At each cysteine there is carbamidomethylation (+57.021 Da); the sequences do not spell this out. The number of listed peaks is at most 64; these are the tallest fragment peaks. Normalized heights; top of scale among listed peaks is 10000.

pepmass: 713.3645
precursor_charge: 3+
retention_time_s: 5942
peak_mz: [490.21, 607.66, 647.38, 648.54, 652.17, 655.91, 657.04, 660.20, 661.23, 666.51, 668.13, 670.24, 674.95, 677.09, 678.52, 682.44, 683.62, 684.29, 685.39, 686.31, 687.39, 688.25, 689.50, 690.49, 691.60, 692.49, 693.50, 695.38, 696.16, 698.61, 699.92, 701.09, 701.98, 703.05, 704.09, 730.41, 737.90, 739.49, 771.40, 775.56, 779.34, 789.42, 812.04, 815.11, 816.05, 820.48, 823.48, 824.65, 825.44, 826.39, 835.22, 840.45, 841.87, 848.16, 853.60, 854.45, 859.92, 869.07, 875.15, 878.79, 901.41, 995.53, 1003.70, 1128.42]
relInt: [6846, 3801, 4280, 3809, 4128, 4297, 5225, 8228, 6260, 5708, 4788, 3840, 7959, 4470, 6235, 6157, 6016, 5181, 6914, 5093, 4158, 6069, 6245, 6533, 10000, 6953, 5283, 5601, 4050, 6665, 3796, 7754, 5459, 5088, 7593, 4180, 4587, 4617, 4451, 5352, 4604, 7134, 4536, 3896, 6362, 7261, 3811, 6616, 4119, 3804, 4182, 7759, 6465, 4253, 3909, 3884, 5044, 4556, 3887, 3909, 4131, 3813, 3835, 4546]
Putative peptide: FPECGFYGLYDKILLFR 45%; else SVHITFSSFENVEGLPAFR at M+1 5%
Peak identities under the best match:
m/z 789.42: y(6)
m/z 701.09: y(11)^2
m/z 901.41: b(7)
m/z 739.49: b(12)^2

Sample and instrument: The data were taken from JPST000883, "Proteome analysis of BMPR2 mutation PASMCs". Organism(s): Mus musculus. Recorded for this sample: material: pulmonary artery smooth muscle cells; treatment: hypoxia. The proteins underwent trypsin digestion. Acquisition was done on Orbitrap Fusion ETD. Low-resolution MS/MS; allow 0.5 m/z on fragment masses.